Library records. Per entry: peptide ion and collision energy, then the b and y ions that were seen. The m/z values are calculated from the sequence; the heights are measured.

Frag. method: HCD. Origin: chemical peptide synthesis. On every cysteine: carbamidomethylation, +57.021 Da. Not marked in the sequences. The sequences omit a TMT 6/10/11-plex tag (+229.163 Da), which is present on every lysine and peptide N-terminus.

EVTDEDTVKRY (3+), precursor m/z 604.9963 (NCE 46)
182.081 5 y1
338.182 8 y2
359.213 100 b1
397.758 2 y4^2+
448.282 21 y5^2+
458.281 41 b2
505.795 3 y6^2+
559.329 21 b3
570.317 6 y7^2+
674.356 76 b4
794.509 2 y4
803.398 15 b5
895.556 6 y5
918.425 35 b6
1019.473 8 b7
1118.542 2 b8
1139.626 2 y7
1355.700 2 y9

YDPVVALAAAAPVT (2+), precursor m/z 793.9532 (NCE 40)
219.134 9 y2
316.187 36 y3
387.224 4 y4
393.234 11 b1
508.260 93 b2
605.313 19 b3
704.382 82 b4
803.450 58 b5
874.487 100 b6
987.571 17 b7
1058.608 13 b8
1129.646 7 b9
1200.683 3 b10

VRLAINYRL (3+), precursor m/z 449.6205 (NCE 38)
132.102 11 y1
243.174 46 b2^2+
288.203 25 y2
299.716 4 b3^2+
329.239 21 b1
335.234 21 b4^2+
391.776 21 b5^2+
448.798 100 b6^2+
451.266 14 y3
530.329 36 b7^2+
565.309 86 y4
678.393 29 y5
749.430 25 y6
862.515 11 y7
896.588 7 b6